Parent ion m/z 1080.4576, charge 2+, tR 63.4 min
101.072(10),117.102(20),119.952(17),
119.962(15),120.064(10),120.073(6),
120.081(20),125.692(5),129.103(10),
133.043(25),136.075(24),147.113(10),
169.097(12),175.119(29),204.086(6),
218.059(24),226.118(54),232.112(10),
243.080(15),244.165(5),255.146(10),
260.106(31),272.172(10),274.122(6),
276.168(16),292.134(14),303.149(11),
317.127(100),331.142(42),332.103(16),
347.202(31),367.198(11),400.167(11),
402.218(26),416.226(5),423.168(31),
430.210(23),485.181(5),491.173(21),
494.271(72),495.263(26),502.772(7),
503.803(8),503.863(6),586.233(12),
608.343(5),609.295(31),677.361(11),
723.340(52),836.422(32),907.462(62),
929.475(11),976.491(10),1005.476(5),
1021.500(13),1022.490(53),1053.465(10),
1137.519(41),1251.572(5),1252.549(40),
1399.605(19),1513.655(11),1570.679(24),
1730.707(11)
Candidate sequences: {"VC[+57.0215]GLC[+57.0215]GNFDDN[+0.9840]AINDFATR": "99%"}
PTMs: carbamidomethylation on C2, carbamidomethylation on C5 and deamidation on N11
Protein: Mucin-5B (MUC5B, Q9HC84)
Location: 1022-1040
Protein's organism: Homo sapiens
Precursor neutral mass: 2158.901 Da
Residues whose order the peaks leave open: V1-C2
Fragment matches:
| m/z | ion |
|---|---|
| 317.127 | b3 |
| 494.271 | y4 |
| 907.462 | y8 |
| 1022.490 | y9 |
| 723.340 | y6 |
| 331.142 | internal C[+57.0215]GL |
| 1137.519 | y10 |
| 1252.549 | y11 |
| 836.422 | y7 |
| 260.106 | b2 |
| 609.295 | y5 |
| 347.202 | y3 |
| 175.119 | y1 |
| 402.218 | a4 |
| 133.043 | imm. C(cam) |
| 1570.679 | y14 |
| 218.059 | internal C[+57.0215]G |
| 430.210 | b4 |
| 491.173 | internal C[+57.0215]GLC[+57.0215] |
| 120.081 | imm. F |
| 1399.605 | y12 |
| 276.168 | y2 |
| 332.103 | internal C[+57.0215]GN |
| 1513.655 | y13 |
| 1730.707 | y15 |
| 232.112 | a2 |
| 274.122 | internal LC[+57.0215] |
| 1005.476 | y9-NH3 |

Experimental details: Species listed for the study: Mycobacterium tuberculosis and Homo sapiens. Sample conditions: extract: FASP tryptic digest. Protein cleavage by trypsin. MS/MS on Q Exactive, fragmentation by HCD.